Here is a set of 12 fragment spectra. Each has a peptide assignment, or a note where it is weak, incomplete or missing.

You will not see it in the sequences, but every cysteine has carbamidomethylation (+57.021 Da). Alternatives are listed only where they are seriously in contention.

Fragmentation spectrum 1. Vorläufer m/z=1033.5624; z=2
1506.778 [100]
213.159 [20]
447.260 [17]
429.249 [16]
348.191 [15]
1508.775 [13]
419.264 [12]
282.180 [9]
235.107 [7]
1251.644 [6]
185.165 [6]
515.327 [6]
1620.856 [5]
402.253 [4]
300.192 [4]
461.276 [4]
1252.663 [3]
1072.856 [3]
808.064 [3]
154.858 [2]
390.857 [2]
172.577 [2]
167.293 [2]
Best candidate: IVSFLPSATETLYELGLGR
Chance of being right: 0.90
Could also be: nothing close
Assigned peaks: {"1506.778": "y14", "213.159": "b2", "447.260": "b4", "429.249": "b4-H2O", "348.191": "int SFL", "419.264": "a4", "282.180": "b3-H2O", "235.107": "int SF", "1251.644": "y11", "185.165": "a2", "515.327": "y5", "402.253": "y4", "300.192": "b3"}

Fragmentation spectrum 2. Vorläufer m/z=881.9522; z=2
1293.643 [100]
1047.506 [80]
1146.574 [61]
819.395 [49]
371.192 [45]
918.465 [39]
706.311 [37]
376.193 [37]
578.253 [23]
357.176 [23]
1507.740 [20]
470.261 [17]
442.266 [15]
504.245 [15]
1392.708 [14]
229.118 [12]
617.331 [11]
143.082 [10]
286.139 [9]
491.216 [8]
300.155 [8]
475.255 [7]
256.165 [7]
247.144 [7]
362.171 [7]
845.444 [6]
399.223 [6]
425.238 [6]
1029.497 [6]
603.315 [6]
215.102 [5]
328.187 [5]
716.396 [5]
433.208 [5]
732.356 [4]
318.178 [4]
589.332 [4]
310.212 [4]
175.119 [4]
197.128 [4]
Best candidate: AAIDVFVEVLQSDGGSR
Chance of being right: 0.99
Could also be: nothing close
Assigned peaks: {"1293.643": "y12", "1047.506": "y10", "1146.574": "y11", "819.395": "y8", "371.192": "b4", "918.465": "y9", "706.311": "y7", "376.193": "y4", "578.253": "y6", "1507.740": "y14", "470.261": "b5", "442.266": "a5", "1392.708": "y13", "229.118": "int ID", "617.331": "b6", "143.082": "b2", "491.216": "y5", "300.155": "int AID", "475.255": "int IDVF", "256.165": "b3", "247.144": "int VF", "362.171": "int DVF", "845.444": "b8", "399.223": "int AIDV", "1029.497": "y10-H2O", "215.102": "int DV", "328.187": "int IDV", "716.396": "b7", "589.332": "a6", "175.119": "y1"}

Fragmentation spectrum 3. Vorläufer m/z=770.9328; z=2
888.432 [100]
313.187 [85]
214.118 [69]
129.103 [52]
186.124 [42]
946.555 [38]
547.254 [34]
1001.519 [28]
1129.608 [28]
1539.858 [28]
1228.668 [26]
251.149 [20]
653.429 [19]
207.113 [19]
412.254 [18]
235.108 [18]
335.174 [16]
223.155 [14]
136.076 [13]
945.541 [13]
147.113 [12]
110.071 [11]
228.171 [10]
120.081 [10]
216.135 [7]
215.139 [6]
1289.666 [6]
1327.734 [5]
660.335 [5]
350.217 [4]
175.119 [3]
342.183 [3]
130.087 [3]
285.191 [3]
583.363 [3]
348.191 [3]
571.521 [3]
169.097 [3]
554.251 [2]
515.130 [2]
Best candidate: NVVVKIPMLPDGMK
Chance of being right: 0.99
Could also be: nothing close
Assigned peaks: {"888.432": "y8", "313.187": "b3", "214.118": "b2", "129.103": "y1-H2O", "186.124": "a2", "547.254": "y5", "1001.519": "y9", "1129.608": "y10", "1228.668": "y11", "653.429": "b6", "412.254": "b4", "335.174": "y3", "147.113": "y1", "228.171": "int VK", "1327.734": "y12", "660.335": "y6", "342.183": "int IPM", "130.087": "y1-NH3", "285.191": "a3"}

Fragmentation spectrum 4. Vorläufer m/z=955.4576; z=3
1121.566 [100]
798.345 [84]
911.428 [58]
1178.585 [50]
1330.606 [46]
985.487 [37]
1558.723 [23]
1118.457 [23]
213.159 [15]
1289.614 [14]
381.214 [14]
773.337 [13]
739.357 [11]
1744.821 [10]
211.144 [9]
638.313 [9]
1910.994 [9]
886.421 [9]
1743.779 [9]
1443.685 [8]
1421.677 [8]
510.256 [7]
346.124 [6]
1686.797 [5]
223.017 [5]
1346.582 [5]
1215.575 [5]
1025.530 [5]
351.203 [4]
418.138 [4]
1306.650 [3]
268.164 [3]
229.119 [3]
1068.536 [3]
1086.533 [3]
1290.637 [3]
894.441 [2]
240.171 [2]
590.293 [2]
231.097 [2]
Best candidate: IVGCTAHFVTEDLDQGPIICQESFK
Chance of being right: 0.99
Could also be: nothing close
Assigned peaks: {"1121.566": "y9", "798.345": "y6", "911.428": "y7", "1178.585": "y10", "1330.606": "b12", "985.487": "b9", "1558.723": "b14", "213.159": "b2", "1289.614": "y11-NH3", "381.214": "y3", "739.357": "b7", "211.144": "int PI", "638.313": "y5", "886.421": "b8", "1743.779": "b16", "1443.685": "b13", "1421.677": "y12", "510.256": "y4", "346.124": "int TED", "1686.797": "b15", "1215.575": "b11", "418.138": "int CQE", "1306.650": "y11", "268.164": "int GPI", "229.119": "int DL", "1068.536": "b10-H2O", "1086.533": "b10", "231.097": "int TE"}

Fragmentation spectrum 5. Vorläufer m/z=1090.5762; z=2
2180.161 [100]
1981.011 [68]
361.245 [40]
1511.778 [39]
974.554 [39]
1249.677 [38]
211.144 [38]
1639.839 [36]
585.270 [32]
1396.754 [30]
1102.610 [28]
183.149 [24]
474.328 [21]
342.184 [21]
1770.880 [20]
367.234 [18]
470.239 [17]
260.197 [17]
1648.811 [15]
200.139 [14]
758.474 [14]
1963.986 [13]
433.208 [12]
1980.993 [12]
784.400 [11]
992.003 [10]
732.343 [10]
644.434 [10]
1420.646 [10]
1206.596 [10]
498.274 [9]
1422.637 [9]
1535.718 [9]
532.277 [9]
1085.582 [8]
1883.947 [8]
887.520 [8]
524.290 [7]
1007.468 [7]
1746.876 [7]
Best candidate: AKPLMQDFFQSENGLLTLK
Chance of being right: 0.99
Could also be: nothing close
Assigned peaks: {"1981.011": "y17", "361.245": "y3", "1511.778": "y13", "974.554": "y9", "1249.677": "y11", "211.144": "int PL", "1639.839": "y14", "585.270": "int PLMQD", "1396.754": "y12", "1102.610": "y10", "183.149": "int PL-CO", "474.328": "y4", "342.184": "int PLM", "1770.880": "y15", "470.239": "int PLMQ", "260.197": "y2", "200.139": "b2", "758.474": "y7", "1963.986": "y17-NH3", "784.400": "b7", "732.343": "int PLMQDF", "644.434": "y6", "1206.596": "b10", "1085.582": "y10-NH3", "1883.947": "y16", "887.520": "y8", "524.290": "b5-NH3"}

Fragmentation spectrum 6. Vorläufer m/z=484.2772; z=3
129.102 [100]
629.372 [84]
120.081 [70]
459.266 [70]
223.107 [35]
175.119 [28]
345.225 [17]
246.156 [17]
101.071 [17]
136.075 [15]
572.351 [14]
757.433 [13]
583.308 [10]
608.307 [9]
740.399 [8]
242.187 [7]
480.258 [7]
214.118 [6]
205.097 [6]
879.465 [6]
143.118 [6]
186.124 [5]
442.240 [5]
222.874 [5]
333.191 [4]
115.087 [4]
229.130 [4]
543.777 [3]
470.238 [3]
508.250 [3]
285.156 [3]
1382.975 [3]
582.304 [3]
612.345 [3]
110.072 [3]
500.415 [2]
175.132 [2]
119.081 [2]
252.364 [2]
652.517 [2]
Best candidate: IKFGFTQGLNVAR
Chance of being right: 0.98
Could also be: nothing close
Assigned peaks: {"629.372": "y6", "120.081": "immonium F", "459.266": "y4", "175.119": "y1", "345.225": "y3", "246.156": "y2", "101.071": "immonium Q", "572.351": "y5", "757.433": "y7", "740.399": "y7-NH3", "242.187": "b2", "480.258": "int KFGF", "214.118": "int NV", "205.097": "int FG", "879.465": "b8", "186.124": "b3-H2O^2+", "442.240": "y4-NH3", "333.191": "int KFG", "229.130": "y2-NH3", "285.156": "int GLN", "612.345": "y6-NH3"}

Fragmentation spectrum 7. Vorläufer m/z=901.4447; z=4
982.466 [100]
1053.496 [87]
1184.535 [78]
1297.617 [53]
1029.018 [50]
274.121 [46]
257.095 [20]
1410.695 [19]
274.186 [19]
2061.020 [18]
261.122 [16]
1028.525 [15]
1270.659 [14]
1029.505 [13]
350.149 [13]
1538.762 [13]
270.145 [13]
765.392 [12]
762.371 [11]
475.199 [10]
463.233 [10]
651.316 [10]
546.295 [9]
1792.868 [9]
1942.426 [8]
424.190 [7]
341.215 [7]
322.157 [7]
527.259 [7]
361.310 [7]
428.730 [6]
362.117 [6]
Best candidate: LCSNILFNNRYFPYYVQIIMAGYTDKEGGR
Chance of being right: 0.90
Could also be: nothing close
Assigned peaks: {"982.466": "y9", "1053.496": "y10", "1184.535": "y11", "1297.617": "y12", "274.121": "b2", "1410.695": "y13", "2061.020": "y18", "261.122": "int PY", "1538.762": "y14", "762.371": "y7", "475.199": "b4", "651.316": "int PYYVQ", "546.295": "y5", "341.215": "int NIL", "322.157": "y6-H2O^2+", "527.259": "y10^2+"}

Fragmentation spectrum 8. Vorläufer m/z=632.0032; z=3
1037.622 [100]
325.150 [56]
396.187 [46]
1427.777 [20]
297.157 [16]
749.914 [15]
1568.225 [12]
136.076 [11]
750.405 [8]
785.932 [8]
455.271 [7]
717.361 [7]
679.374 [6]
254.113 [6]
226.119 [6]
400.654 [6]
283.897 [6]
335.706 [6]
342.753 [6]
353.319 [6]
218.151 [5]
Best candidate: (pyro)-QAAAAAAGFDPGRDVRPLK
Chance of being right: 0.90
Could also be: nothing close
Assigned peaks: {"1037.622": "y9", "325.150": "b4", "396.187": "b5", "1427.777": "y13", "297.157": "a4", "749.914": "y14^2+", "254.113": "b3", "226.119": "a3"}

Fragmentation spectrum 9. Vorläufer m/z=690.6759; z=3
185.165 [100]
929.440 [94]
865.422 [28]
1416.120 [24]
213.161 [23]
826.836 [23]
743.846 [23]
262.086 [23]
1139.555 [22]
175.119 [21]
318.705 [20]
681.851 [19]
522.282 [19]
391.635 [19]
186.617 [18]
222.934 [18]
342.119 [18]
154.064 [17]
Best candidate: IVELEWRPCHYFHQR
Chance of being right: 0.60
Could also be: nothing close
Assigned peaks: {"185.165": "a2", "929.440": "y13^2+", "213.161": "b2", "743.846": "y10^2+", "175.119": "y1"}

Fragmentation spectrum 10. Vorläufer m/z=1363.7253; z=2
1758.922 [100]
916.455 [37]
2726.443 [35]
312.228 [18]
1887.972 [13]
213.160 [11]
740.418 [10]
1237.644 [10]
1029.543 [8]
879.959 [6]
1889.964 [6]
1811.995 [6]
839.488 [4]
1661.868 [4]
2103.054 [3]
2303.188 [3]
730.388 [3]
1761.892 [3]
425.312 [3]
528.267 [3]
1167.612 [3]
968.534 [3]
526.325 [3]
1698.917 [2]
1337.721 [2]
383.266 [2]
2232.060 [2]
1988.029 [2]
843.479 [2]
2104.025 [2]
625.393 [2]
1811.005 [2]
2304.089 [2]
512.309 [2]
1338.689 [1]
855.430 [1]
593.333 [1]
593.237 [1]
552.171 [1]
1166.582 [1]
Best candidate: LVVIAEDVEPPEVVAHLPILCEER
Chance of being right: 0.99
Could also be: nothing close
Assigned peaks: {"1758.922": "y15", "916.455": "y7", "2726.443": "parent", "312.228": "b3", "1887.972": "y16", "213.160": "b2", "740.418": "b7", "1237.644": "y10", "1029.543": "y8", "879.959": "y15^2+", "839.488": "b8", "1661.868": "y14", "425.312": "b4", "968.534": "b9", "383.266": "int VVIA", "625.393": "b6", "1811.005": "b17", "593.333": "int PPEVVA", "593.237": "y4"}

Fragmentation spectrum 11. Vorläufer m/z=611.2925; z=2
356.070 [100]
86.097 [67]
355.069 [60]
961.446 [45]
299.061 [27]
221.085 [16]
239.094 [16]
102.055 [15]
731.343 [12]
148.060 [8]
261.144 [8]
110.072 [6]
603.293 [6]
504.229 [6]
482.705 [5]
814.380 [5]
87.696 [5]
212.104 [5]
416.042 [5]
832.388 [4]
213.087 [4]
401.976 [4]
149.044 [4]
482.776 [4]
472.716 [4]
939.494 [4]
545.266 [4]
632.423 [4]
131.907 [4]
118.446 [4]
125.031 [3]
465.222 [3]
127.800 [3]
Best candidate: RMSEVQTEIE
Chance of being right: 0.99
Could also be: nothing close
Assigned peaks: {"86.097": "immonium L/I", "961.446": "b8", "102.055": "immonium E", "731.343": "b6", "148.060": "y1", "261.144": "y2", "603.293": "b5", "504.229": "b4", "814.380": "b7-H2O", "832.388": "b7", "472.716": "b8-NH3^2+"}

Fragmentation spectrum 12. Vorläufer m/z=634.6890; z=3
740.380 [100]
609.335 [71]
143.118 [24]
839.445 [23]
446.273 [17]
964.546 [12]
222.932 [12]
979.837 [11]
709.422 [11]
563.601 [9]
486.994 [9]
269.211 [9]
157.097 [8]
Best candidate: AVGTLGPISPAVVMYTVAR
Chance of being right: 0.90
Could also be: nothing close
Assigned peaks: {"740.380": "y6", "609.335": "y5", "143.118": "a2", "839.445": "y7", "446.273": "y4", "964.546": "b11", "709.422": "b8", "157.097": "int VG"}

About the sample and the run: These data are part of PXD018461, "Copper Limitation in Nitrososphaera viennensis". In terms of species, the sample is from Nitrososphaera viennensis EN76. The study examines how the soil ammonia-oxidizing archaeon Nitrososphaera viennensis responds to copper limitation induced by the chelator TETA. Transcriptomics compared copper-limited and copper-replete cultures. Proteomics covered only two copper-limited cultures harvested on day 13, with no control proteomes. Peptides were produced with trypsin as the protease. Note that the instrument was Q Exactive Plus. Peaks come from MaxQuant's processed lists, in which most multiply charged fragments are given as 1+.